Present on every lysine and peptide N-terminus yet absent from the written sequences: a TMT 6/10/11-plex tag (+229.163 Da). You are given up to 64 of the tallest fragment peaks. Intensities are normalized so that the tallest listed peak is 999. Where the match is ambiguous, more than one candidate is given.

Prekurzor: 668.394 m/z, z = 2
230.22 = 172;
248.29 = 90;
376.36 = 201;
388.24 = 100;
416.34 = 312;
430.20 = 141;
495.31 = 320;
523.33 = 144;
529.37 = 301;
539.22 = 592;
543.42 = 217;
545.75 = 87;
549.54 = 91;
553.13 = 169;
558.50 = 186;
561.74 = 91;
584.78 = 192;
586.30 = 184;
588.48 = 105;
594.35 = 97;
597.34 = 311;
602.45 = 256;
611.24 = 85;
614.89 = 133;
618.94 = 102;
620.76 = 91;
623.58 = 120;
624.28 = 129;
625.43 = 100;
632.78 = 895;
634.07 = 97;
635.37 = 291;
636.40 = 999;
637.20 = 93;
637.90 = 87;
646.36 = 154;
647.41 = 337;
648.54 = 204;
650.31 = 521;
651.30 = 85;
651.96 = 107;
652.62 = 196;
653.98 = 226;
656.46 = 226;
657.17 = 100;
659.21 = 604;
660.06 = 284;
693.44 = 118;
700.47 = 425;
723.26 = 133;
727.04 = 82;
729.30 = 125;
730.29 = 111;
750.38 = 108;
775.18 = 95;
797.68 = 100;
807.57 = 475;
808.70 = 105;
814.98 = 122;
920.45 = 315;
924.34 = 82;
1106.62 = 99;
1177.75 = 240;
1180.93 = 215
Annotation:
m/z 376.36: y1
m/z 539.22: y2
m/z 636.40: y3
m/z 750.38: y4
m/z 807.57: y5
m/z 920.45: y6
m/z 416.34: b1
m/z 529.37: b2
m/z 586.30: b3
m/z 700.47: b4
m/z 388.24: a1
m/z 558.50: a3
m/z 659.21: prec-H2O++
m/z 637.20: y3 isotope
m/z 808.70: y5 isotope
Assignment: WIGNPYK (prob. 99%)
Modified residues: only the fixed ones
Chemical formula: C59[13C]8H100N12[15N]2O14
Measured neutral mass: 1334.773 Da

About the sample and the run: Protease for the digest: trypsin. Mass spectrometer Orbitrap Fusion Lumos, fragmentation CID. Low-resolution MS/MS; allow 0.5 m/z on fragment masses.